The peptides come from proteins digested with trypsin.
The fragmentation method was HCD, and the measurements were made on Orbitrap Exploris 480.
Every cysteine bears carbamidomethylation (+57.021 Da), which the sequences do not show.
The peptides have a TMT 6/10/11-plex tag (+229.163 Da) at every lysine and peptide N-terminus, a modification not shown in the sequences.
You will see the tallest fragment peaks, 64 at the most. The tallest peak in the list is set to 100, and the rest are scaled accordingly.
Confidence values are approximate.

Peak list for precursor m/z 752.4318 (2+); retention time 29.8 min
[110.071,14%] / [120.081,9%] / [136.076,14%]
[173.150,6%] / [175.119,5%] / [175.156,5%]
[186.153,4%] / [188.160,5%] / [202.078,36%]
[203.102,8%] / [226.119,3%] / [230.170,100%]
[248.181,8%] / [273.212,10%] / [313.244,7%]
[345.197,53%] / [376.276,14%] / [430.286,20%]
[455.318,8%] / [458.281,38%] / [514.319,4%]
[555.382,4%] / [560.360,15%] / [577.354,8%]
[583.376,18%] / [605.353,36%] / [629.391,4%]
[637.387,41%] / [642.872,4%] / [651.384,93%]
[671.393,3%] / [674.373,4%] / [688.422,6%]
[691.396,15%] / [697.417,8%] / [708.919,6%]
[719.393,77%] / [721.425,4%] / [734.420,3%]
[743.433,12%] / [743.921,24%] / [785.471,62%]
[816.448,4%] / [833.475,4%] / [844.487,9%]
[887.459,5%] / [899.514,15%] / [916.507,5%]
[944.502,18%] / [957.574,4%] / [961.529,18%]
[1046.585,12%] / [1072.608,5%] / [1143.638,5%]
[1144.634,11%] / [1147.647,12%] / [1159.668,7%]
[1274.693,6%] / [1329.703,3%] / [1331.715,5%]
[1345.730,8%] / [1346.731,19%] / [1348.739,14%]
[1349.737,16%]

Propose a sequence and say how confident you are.
DIFNPQKPS (near certain)

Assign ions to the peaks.
y2	203.102
y3	560.360
y4	688.422
y5	785.471
y6	899.514
y7	1046.585
y8	1159.668
b1	345.197
b2	458.281
b3	605.353
b4	719.393
b5	816.448
b6	944.502
b7^2	651.384
y4-NH3	671.393
b7-NH3^2	642.872
b8-NH3^2	691.396
a2	430.286
a3	577.354
a6	916.507
parent-H2O^2	743.433
parent-NH3^2	743.921
int. PQ	226.119
int. KP	455.318
int. PQK	583.376
int. NPQK	697.417
imm F	120.081
whole tag	230.170